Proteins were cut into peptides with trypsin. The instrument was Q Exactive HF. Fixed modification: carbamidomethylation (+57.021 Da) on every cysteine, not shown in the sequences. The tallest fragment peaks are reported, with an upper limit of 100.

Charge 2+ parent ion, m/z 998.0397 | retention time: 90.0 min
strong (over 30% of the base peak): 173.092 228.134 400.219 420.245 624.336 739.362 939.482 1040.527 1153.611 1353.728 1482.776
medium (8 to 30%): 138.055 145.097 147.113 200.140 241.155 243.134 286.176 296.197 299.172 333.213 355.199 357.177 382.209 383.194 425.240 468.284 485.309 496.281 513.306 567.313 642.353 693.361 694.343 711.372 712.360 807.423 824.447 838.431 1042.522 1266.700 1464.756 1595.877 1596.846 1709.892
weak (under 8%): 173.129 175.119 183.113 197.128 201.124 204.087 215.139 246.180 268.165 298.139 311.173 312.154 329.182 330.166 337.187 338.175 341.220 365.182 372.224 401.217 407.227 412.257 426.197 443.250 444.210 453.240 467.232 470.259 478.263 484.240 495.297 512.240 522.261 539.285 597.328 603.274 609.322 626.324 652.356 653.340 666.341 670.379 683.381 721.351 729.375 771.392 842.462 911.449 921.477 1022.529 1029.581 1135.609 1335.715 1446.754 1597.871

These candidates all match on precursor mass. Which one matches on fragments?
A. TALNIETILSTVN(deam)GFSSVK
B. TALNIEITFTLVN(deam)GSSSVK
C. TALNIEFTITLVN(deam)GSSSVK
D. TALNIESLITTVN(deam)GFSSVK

Option: D; peptide: TALNIESLITTVN(deam)GFSSVK. How many b and y ions match? 18 for A, 13 for B, 13 for C and 22 for D.

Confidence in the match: 99%
Ions assigned: 145.097 a2+; 147.113 y1+; 173.092 b2+; 173.129 SL-CO internal; 183.113 SL-H2O internal; 197.128 IT-H2O internal; 200.140 LN-CO internal; 201.124 SL internal; 215.139 IT internal; 228.134 LN internal; 243.134 IE internal; 246.180 y2+; 268.165 b3-H2O+; 286.176 b3+; 299.172 ALN internal; 312.154 IES-H2O internal; 330.166 IES internal; 333.213 y3+; 341.220 LNI internal; 357.177 NIE internal; 372.224 a4+; 382.209 b4-H2O+; 383.194 b4-NH3+; 400.219 b4+; 412.257 ALNI internal; 420.245 y4+; 443.250 IESL internal; 444.210 NIES internal; 470.259 LNIE internal; 485.309 a5+; 495.297 b5-H2O+; 496.281 b5-NH3+; 513.306 b5+; 567.313 y5+; 624.336 y6+; 642.353 b6+; 711.372 b7-H2O+; 721.351 y7-H2O+; 729.375 b7+; 739.362 y7+; 824.447 b8-H2O+; 838.431 y8+; 842.462 b8+; 921.477 y9-H2O+; 939.482 y9+; 1040.527 y10+; 1135.609 y11-H2O+; 1153.611 y11+; 1266.700 y12+; 1335.715 y13-H2O+; 1353.728 y13+; 1464.756 y14-H2O+; 1482.776 y14+; 1709.892 y16+